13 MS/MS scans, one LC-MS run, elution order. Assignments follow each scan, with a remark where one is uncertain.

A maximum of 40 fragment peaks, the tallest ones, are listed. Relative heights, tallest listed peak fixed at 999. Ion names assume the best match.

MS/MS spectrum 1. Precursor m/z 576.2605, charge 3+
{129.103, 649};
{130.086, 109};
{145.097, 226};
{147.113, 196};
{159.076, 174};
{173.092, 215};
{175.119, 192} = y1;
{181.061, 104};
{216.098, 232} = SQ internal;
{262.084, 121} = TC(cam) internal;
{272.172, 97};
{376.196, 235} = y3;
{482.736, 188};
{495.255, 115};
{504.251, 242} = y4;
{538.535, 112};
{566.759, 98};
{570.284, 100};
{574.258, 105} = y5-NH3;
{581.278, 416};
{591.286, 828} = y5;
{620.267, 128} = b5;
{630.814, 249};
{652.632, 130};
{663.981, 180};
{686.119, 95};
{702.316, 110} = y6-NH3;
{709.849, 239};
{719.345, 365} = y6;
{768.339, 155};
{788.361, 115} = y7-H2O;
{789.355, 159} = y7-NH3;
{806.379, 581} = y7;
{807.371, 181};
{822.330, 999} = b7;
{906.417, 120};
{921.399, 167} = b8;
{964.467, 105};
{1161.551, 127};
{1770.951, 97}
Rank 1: KTC(cam)TESDVSQSQNSR (high, 99%)
Chemical formula: C65H111N23O30S
Explained intensity: 51%
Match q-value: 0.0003
Residues the ladder does not order: K1-E5, S6-D7, N13-S14

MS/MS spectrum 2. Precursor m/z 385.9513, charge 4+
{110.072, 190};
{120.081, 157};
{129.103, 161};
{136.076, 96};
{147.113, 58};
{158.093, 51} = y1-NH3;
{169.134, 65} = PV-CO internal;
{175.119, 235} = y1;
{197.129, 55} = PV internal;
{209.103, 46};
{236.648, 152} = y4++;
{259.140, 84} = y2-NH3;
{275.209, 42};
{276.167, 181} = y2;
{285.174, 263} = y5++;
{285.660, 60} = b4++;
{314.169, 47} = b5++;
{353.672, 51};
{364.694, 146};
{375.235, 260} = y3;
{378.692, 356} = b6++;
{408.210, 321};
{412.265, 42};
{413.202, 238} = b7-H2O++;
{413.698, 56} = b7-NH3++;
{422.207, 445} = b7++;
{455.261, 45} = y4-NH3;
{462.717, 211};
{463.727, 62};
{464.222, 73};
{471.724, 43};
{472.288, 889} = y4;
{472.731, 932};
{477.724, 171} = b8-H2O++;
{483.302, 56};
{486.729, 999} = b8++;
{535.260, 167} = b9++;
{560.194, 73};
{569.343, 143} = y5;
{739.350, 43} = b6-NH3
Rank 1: RRQEGESEPPVTR (high, 99%)
Chemical formula: C62H105N23O23
Explained intensity: 64%
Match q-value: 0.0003
Residues the ladder does not order: R1-E4

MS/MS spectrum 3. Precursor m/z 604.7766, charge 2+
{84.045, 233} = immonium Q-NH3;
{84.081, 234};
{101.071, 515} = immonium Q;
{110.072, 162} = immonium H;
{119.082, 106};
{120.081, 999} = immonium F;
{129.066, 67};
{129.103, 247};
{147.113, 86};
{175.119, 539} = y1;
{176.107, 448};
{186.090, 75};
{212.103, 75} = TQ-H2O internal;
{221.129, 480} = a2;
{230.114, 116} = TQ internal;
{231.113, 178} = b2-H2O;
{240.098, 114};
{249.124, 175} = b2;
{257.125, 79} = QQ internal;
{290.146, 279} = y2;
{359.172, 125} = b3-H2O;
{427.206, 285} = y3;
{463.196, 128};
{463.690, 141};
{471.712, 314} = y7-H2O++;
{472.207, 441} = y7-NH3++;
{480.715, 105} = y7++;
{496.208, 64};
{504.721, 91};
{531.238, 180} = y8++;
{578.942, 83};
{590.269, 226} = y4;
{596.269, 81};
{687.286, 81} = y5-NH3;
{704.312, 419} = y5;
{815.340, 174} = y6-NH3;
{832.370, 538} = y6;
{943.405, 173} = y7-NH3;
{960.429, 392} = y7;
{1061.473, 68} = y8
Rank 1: FTQQNYHDR (high, 99%)
Chemical formula: C52H73N17O17
Explained intensity: 79%
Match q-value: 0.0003
Residues the ladder does not order: none

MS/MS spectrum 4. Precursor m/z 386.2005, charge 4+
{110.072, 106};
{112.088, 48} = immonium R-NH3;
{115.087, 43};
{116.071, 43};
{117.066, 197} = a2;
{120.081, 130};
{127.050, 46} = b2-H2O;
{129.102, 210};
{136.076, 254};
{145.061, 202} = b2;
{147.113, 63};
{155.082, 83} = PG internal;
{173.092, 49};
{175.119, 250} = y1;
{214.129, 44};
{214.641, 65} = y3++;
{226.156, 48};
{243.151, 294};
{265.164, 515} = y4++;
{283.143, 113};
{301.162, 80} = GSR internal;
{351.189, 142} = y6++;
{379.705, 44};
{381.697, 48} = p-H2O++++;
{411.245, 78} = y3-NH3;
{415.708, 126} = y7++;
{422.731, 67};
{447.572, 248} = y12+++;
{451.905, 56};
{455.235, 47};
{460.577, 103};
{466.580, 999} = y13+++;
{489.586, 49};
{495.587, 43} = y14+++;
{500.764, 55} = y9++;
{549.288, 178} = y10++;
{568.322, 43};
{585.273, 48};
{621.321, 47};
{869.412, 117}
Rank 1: GSGSRPGIEGDTPRR (high, 99%)
Chemical formula: C61H104N24O23
Explained intensity: 63%
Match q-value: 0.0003
Residues the ladder does not order: S4-R5, G7-I8, G10-D11, P13-R14

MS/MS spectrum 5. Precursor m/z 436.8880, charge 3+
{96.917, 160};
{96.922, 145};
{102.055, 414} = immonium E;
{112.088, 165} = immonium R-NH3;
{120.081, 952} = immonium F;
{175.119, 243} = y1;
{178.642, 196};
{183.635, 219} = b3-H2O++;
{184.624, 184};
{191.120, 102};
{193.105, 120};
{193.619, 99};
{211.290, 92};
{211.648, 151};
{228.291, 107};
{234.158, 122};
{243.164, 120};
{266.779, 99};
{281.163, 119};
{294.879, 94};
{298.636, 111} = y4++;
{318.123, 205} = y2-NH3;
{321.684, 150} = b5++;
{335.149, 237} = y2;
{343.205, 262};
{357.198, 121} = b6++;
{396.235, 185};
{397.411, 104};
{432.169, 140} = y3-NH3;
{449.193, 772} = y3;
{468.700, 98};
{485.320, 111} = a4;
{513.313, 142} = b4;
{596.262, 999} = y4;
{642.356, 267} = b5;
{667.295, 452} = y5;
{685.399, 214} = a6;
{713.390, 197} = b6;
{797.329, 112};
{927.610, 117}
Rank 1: RKVEEAFNC(cam)R (high, 99%)
Chemical formula: C54H89N19O17S
Explained intensity: 69%
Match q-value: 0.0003
Residues the ladder does not order: R1-E4

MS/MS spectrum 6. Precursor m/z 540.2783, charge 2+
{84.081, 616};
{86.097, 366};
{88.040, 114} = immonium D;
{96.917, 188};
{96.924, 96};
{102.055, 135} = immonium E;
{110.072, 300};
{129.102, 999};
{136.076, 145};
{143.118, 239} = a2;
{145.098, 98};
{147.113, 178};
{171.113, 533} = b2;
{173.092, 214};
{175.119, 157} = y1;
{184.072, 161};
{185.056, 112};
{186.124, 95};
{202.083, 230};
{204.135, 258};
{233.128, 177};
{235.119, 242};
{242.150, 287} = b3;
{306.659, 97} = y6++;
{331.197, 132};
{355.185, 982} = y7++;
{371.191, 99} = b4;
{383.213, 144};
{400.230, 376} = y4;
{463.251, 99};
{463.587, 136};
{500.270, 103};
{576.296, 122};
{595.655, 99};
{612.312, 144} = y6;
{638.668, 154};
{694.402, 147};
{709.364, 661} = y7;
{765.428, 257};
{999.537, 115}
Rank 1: VAAEPPDGPAR (high, 99%)
Chemical formula: C46H74N14O16
Explained intensity: 39%
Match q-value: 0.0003
Residues the ladder does not order: V1-A2, P6-D7, G8-A10

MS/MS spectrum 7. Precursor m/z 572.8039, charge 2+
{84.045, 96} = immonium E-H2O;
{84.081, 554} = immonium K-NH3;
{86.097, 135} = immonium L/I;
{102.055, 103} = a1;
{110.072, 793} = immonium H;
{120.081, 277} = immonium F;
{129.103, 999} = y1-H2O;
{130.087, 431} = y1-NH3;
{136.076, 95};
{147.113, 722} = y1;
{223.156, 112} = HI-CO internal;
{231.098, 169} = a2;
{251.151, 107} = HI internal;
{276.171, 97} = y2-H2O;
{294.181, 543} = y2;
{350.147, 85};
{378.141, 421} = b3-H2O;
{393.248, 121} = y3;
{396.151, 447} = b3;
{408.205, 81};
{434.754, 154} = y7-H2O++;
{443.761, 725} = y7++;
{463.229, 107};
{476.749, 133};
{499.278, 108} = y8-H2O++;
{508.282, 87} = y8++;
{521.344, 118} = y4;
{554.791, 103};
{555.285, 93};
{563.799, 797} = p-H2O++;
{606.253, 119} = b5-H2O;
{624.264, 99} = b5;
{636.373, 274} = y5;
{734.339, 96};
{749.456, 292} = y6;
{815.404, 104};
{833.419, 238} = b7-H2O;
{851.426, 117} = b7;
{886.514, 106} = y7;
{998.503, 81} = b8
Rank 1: EEHIDKVFK (high, 99%)
Chemical formula: C52H81N13O16
Explained intensity: 91%
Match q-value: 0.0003
Residues the ladder does not order: none

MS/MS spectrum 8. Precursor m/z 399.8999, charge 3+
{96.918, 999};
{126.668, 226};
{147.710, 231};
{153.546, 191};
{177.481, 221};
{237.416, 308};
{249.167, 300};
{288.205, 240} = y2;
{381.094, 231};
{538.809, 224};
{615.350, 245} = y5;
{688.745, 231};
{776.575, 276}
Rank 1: LVQEIPETLR (low, 60%)

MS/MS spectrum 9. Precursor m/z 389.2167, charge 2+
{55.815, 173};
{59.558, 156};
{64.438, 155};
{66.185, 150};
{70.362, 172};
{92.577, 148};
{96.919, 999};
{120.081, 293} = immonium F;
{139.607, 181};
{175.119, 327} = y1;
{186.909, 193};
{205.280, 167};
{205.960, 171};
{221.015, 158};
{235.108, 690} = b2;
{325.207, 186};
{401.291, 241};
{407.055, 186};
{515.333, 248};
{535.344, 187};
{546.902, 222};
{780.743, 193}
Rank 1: SFGPLTR (medium, 75%)

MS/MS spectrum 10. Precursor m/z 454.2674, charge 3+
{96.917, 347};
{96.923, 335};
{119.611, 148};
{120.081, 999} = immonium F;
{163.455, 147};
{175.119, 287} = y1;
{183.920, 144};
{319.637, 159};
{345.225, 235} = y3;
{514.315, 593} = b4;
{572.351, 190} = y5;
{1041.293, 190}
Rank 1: RPLFFQNLGIR (fairly high, 90%)
Chemical formula: C64H101N19O14
Explained intensity: 61%
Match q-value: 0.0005
Residues the ladder does not order: R1-F4, F5-Q6, N7-L8, G9-I10

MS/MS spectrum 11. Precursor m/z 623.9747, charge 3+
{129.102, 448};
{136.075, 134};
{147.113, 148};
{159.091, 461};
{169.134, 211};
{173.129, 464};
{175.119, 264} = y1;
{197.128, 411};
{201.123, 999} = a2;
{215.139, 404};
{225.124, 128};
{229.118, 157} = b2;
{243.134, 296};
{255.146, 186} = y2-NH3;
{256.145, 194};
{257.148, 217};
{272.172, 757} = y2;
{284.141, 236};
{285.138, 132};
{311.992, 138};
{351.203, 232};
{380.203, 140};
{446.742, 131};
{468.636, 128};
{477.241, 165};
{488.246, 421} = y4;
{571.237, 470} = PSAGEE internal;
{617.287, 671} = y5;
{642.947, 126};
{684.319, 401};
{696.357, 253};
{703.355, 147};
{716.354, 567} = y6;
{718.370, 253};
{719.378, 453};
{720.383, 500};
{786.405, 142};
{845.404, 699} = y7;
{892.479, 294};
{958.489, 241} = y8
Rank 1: DLPSAGEEILEVESEPR (high, 99%)
Chemical formula: C79H128N20O32
Explained intensity: 42%
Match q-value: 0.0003
Residues the ladder does not order: D1-L2, P3-I9, S14-E15

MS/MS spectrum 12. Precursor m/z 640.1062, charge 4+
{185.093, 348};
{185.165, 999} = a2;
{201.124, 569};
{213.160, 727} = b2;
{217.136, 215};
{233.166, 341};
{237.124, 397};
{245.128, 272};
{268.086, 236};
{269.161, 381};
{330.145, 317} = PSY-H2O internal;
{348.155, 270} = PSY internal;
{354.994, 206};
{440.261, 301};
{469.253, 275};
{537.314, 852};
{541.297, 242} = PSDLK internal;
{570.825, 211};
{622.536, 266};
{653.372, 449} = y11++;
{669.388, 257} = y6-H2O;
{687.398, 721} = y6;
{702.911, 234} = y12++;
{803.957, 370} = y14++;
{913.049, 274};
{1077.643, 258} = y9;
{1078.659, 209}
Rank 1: VLIFPSYMTTVIDYVKPSDLKK (fairly high, 90%)
Chemical formula: C121H193N25O33S
Explained intensity: 48%
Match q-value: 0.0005
Residues the ladder does not order: V1-L2, I3-M8, I12-D13, Y14-K16, P17-K22

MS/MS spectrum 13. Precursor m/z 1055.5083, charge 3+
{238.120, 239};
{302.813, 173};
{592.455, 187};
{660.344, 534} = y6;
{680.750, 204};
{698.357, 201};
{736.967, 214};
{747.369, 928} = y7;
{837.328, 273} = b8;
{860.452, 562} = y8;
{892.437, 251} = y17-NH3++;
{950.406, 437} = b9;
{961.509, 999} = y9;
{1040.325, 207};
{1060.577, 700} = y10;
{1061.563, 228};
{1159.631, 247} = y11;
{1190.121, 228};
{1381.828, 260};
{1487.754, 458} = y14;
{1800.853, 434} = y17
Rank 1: MGMEAVM(ox)ALLEATPDTPAC(cam)VVTLSGNQSVR (low, 40%) or MGM(ox)EAVMALLEATPDTPAC(cam)VVTLSGNQSVR (very low, 30%) or M(ox)GMEAVMALLEATPDTPAC(cam)VVTLSGNQSVR (very low, 20%)
The site of the modification is ambiguous.

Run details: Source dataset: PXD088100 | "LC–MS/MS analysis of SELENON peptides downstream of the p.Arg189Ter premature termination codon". The sample was prepared from Homo sapiens. Recorded for this sample: strain: HEK293; material: cultured cells; genotype: expressing SELENON R189* nonsense variant (FLAG-tagged); treatment: sodium selenite; dose: 1 µM; extract: FLAG immunoprecipitation, gel-separated. The digestion used trypsin. Peptides were fragmented with HCD and the spectra were recorded on Q Exactive.